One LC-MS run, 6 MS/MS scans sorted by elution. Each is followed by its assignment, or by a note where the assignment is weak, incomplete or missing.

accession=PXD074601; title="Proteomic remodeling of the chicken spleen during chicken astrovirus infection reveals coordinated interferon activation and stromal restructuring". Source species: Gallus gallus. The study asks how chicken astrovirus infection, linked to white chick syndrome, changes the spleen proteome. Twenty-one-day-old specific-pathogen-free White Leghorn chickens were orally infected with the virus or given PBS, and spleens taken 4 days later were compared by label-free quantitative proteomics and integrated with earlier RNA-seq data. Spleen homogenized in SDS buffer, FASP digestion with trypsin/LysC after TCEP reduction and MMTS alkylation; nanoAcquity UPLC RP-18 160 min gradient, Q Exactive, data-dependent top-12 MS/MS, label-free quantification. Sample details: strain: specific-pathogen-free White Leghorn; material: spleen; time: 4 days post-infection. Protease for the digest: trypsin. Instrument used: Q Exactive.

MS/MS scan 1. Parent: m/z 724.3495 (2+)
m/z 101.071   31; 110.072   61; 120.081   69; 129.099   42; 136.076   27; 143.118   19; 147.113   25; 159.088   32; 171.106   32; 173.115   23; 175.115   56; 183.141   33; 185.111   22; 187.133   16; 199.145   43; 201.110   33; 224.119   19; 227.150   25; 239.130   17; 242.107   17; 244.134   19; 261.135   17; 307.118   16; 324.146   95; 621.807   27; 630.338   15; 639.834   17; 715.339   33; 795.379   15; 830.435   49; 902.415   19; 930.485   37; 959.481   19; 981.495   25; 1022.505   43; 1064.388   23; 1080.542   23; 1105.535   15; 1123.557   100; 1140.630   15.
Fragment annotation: {"imm. Q": 101.071, "imm. H": 110.072, "imm. F": 120.081, "b2": 324.146, "y10-H2O²⁺": 621.807, "parent-NH3²⁺": 715.339, "y6": 795.379, "y8": 1022.505, "y9-H2O": 1105.535, "y9": 1123.557}
Ranked matches:
  WHTQVFEGTWR as its M+1 isotope - moderate, 75%
  none of these - very weak, 25%
Measured neutral mass: 1446.684 Da (M+1 peak)

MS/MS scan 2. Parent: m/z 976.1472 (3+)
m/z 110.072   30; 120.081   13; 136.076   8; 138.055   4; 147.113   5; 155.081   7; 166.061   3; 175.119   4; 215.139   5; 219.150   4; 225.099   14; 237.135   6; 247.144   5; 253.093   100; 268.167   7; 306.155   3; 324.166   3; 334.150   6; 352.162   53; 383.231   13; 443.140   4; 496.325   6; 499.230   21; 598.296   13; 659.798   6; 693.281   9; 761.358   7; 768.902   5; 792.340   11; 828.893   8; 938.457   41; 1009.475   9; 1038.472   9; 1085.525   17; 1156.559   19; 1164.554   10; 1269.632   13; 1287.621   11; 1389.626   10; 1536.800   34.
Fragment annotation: {"imm. H": 110.072, "imm. F": 120.081, "imm. Y": 136.076, "y1": 147.113, "internal PG": 155.081, "internal VF-CO": 219.150, "a2": 225.099, "internal HV": 237.135, "internal VF": 247.144, "b2": 253.093, "internal PGL": 268.167, "a3": 324.166, "b3-H2O": 334.150, "b3": 352.162, "internal PDDD": 443.140, "y4": 496.325, "b4": 499.230, "b5": 598.296, "b11²⁺": 659.798, "internal PDDDLH": 693.281, "b6": 761.358, "y14²⁺": 768.902, "b15²⁺": 828.893, "y8": 938.457, "b8": 1009.475, "y9": 1085.525, "y10": 1156.559, "y21²⁺": 1164.554, "y11": 1269.632, "y23²⁺": 1287.621, "b12": 1389.626, "y14": 1536.800}
Ranked matches:
  DHVFVYFTDHGAPGLLAFPDDDLHVK as its M+1 isotope - very strong, 99%
Matched intensity: 91% | Measured neutral mass: 2925.420 Da (M+1 peak)

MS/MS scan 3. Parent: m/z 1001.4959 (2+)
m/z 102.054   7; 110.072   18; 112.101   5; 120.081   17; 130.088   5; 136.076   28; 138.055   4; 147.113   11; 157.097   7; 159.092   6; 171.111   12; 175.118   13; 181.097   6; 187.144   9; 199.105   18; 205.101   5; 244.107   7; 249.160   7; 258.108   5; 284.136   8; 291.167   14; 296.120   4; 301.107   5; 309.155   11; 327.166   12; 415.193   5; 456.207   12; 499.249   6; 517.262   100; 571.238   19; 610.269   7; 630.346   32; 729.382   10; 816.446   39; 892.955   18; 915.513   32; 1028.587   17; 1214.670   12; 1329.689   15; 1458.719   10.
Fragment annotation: {"imm. E": 102.054, "y1-NH3": 130.088, "y1": 147.113, "imm. W": 159.092, "internal QE": 258.108, "y3": 291.167, "b3-H2O": 296.120, "internal PTQ-H2O": 309.155, "internal PTQ": 327.166, "internal PTQE": 456.207, "y5-H2O": 499.249, "y5": 517.262, "internal PTQED": 571.238, "y6": 630.346, "y8": 816.446, "y16²⁺": 892.955, "y9": 915.513, "y10": 1028.587, "y11": 1214.670, "y12": 1329.689}
Ranked matches:
  DTPTQEDWLVSVLPEGSK as its M+1 isotope - very strong, 99%
Matched intensity: 65% | Measured neutral mass: 2000.977 Da (M+1 peak)

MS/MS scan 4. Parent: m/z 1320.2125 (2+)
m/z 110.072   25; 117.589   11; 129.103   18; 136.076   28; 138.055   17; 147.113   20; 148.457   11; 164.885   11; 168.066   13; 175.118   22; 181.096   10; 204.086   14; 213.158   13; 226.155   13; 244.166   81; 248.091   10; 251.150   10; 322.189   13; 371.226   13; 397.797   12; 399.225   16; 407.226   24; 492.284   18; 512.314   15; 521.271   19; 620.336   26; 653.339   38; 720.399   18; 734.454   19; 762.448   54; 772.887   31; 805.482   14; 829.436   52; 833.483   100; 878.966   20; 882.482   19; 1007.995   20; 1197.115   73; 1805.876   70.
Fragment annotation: {"imm. H": 110.072, "y1-H2O": 129.103, "imm. Y": 136.076, "y1": 147.113, "b2": 213.158, "y2-H2O": 226.155, "y2": 244.166, "internal LH": 251.150, "internal LHA": 322.189, "a4": 371.226, "b4": 399.225, "y3": 407.226, "b5": 512.314, "y4": 521.271, "y5": 620.336, "a7": 734.454, "b7": 762.448, "b15²⁺": 772.887, "b16²⁺": 829.436, "b8": 833.483, "b17²⁺": 878.966, "y7": 882.482}
Ranked matches:
  LVEGILHAPEAGWGNLVYVVNYPK as its M+1 isotope - very strong, 98%
Matched intensity: 62% | Measured neutral mass: 2638.410 Da (M+1 peak)

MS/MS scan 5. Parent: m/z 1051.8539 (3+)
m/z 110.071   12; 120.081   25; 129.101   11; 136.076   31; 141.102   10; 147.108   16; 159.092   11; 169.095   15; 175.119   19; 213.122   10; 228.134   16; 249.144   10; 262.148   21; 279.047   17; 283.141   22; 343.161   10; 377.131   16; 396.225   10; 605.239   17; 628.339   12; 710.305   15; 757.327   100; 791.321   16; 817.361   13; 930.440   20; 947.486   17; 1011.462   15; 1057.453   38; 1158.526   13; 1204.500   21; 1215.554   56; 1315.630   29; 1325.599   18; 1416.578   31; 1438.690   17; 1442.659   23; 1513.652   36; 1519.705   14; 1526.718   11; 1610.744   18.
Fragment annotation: {"imm. H": 110.071, "imm. F": 120.081, "y1-H2O": 129.101, "internal NPA": 283.141, "internal INPA": 396.225, "y6": 710.305, "b6": 817.361, "b7": 930.440, "y9": 1011.462, "y10": 1158.526, "y11": 1215.554, "b11": 1315.630, "y13": 1442.659, "y15": 1610.744}
Ranked matches:
  FQEHFQLQSLGINPANIGFSTLTMESDK as its M+1 isotope - strong, 85%
  none of these - very weak, 15%
Matched intensity: 34% | Measured neutral mass: 3152.540 Da (M+1 peak)

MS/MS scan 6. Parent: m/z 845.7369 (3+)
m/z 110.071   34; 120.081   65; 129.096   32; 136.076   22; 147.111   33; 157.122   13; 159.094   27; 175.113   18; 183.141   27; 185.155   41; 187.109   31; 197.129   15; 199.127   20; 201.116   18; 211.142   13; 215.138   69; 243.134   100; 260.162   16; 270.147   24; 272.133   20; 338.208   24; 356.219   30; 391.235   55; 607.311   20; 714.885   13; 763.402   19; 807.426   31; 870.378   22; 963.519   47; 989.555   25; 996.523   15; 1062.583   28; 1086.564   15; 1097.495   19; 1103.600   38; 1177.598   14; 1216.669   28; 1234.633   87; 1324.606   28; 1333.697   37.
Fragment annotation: {"imm. H": 110.071, "imm. F": 120.081, "y1": 147.111, "b7": 870.378, "b9": 1097.495, "y12": 1324.606}
Ranked matches:
  HNLFEDNLNLPC[+45.9877]ESVSSLTDLK as its M+1 isotope - very weak, 25%
  none of these - moderate, 75%
Measured neutral mass: 2534.189 Da (M+1 peak)